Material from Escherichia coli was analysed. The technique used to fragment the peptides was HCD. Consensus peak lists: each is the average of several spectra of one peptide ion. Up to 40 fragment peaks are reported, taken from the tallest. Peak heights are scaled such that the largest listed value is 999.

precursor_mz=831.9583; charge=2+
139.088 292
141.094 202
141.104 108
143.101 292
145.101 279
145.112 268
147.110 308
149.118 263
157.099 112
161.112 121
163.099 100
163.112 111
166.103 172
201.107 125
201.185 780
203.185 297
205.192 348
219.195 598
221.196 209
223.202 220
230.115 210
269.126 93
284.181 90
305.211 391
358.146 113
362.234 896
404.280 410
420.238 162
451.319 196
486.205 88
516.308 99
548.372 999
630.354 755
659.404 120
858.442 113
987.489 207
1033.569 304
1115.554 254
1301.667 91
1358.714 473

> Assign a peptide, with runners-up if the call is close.
1) (+304.21)-GPGNPMEQPK(+304.21): 0.99

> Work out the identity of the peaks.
{"269.126": "PGN internal", "305.211": "whole tag", "358.146": "PME internal", "362.234": "b1", "451.319": "y1", "486.205": "PMEQ internal", "516.308": "b3", "548.372": "y2", "630.354": "b4", "659.404": "y3-NH3", "858.442": "b6", "987.489": "b7", "1033.569": "y6", "1115.554": "b8", "1301.667": "y9"}

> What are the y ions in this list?
y1, y2, y6 and y9.